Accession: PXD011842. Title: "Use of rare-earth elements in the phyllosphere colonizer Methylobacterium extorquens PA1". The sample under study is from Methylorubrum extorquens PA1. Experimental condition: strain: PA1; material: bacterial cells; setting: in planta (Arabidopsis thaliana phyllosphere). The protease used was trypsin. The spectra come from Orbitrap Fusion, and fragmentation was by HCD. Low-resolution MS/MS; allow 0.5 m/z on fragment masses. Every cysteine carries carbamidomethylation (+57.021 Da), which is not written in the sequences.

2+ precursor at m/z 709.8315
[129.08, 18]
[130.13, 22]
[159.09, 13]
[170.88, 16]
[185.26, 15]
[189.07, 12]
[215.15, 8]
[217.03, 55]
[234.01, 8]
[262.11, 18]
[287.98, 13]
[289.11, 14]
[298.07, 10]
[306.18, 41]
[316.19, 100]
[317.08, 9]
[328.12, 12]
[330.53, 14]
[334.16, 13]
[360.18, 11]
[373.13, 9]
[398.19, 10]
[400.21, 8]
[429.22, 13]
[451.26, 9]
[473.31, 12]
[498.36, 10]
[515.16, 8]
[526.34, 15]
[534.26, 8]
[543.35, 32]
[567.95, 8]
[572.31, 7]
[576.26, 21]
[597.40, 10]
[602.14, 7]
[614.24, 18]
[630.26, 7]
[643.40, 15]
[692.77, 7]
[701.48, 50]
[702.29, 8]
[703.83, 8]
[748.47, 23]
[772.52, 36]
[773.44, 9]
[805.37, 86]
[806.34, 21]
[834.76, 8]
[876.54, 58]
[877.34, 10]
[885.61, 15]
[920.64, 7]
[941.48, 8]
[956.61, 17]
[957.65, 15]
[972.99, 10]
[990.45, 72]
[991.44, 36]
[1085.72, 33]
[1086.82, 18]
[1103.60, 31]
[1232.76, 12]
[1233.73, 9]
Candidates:
  TDVINAGGDWQDK (very strong)
PTMs: none
Explained intensity: 56%
Bond coverage: 8 of 12
Residues whose order the peaks leave open: T1-D2, G8-D9, W10-Q11, D12-K13
Assignments:
[129.08, 18] (y1-H2O)
[130.13, 22] (y1-NH3)
[159.09, 13] (immonium W)
[170.88, 16] (unassigned)
[185.26, 15] (unassigned)
[189.07, 12] (a2)
[215.15, 8] (unassigned)
[217.03, 55] (b2)
[234.01, 8] (unassigned)
[262.11, 18] (y2)
[287.98, 13] (unassigned)
[289.11, 14] (unassigned)
[298.07, 10] (b3-H2O)
[306.18, 41] (unassigned)
[316.19, 100] (b3)
[317.08, 9] (unassigned)
[328.12, 12] (unassigned)
[330.53, 14] (unassigned)
[334.16, 13] (unassigned)
[360.18, 11] (unassigned)
[373.13, 9] (y3-NH3)
[398.19, 10] (unassigned)
[400.21, 8] (unassigned)
[429.22, 13] (b4)
[451.26, 9] (unassigned)
[473.31, 12] (unassigned)
[498.36, 10] (unassigned)
[515.16, 8] (a5)
[526.34, 15] (b5-NH3)
[534.26, 8] (unassigned)
[543.35, 32] (b5)
[567.95, 8] (unassigned)
[572.31, 7] (unassigned)
[576.26, 21] (y4)
[597.40, 10] (b6-NH3)
[602.14, 7] (y11^2)
[614.24, 18] (b6)
[630.26, 7] (unassigned)
[643.40, 15] (unassigned)
[692.77, 7] (unassigned)
[701.48, 50] (unassigned)
[702.29, 8] (unassigned)
[703.83, 8] (unassigned)
[748.47, 23] (y6)
[772.52, 36] (unassigned)
[773.44, 9] (unassigned)
[805.37, 86] (y7)
[806.34, 21] (y7 isotope)
[834.76, 8] (unassigned)
[876.54, 58] (y8)
[877.34, 10] (unassigned)
[885.61, 15] (unassigned)
[920.64, 7] (unassigned)
[941.48, 8] (unassigned)
[956.61, 17] (unassigned)
[957.65, 15] (unassigned)
[972.99, 10] (unassigned)
[990.45, 72] (y9)
[991.44, 36] (y9 isotope)
[1085.72, 33] (unassigned)
[1086.82, 18] (unassigned)
[1103.60, 31] (y10)
[1232.76, 12] (unassigned)
[1233.73, 9] (unassigned)